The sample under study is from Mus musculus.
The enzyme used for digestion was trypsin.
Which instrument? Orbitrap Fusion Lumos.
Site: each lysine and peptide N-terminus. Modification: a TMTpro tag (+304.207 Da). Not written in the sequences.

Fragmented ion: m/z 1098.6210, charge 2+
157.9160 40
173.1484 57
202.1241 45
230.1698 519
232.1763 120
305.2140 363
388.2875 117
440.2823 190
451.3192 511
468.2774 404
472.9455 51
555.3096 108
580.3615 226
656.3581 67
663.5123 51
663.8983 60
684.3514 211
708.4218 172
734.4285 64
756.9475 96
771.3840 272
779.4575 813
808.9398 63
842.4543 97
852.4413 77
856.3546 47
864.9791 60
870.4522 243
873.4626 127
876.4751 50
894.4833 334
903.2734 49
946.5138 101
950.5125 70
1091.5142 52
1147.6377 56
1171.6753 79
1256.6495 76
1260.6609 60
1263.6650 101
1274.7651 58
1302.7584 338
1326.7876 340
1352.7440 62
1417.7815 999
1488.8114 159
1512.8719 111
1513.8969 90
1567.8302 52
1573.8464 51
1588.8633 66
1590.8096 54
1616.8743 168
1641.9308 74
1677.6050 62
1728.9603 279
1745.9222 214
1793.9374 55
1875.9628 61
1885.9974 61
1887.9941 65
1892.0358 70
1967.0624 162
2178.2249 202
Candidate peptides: {"YSESVKDAQEK": "confident"}
PTMs: only the fixed ones; Molecular formula: C78[13C]21H161N17[15N]6O31; Calculated monoisotopic mass: 2195.2255 Da; Precursor mass error: +0.9 ppm; Cleavages seen: 10 of 10; Protein match: Tropomyosin beta chain (Tpm2, P58774); Position in protein: 60-70; Taxon: Mus musculus; Precursor neutral mass: 2195.227 Da
Labelled peaks: 1417.78 b7, 779.46 y4, 451.32 y1, 468.28 b1, 305.21 cleaved tag, 1326.79 y6, 1302.76 b6, 894.48 y5, 1728.96 y10, 771.38 b4, 870.45 b5, 580.36 y2, 1745.92 b10, 684.35 b3, 440.28 a1, 708.42 y3, 1616.87 b9, 1488.81 b8, 873.46 b10++, 555.31 b2, 842.45 a5, 756.95 y8++, 852.44 b5-H2O, 1641.93 y9, 656.36 a3, 808.94 b9++, 663.90 y6++, 864.98 y10++, 1274.77 a6, 876.48 y5-H2O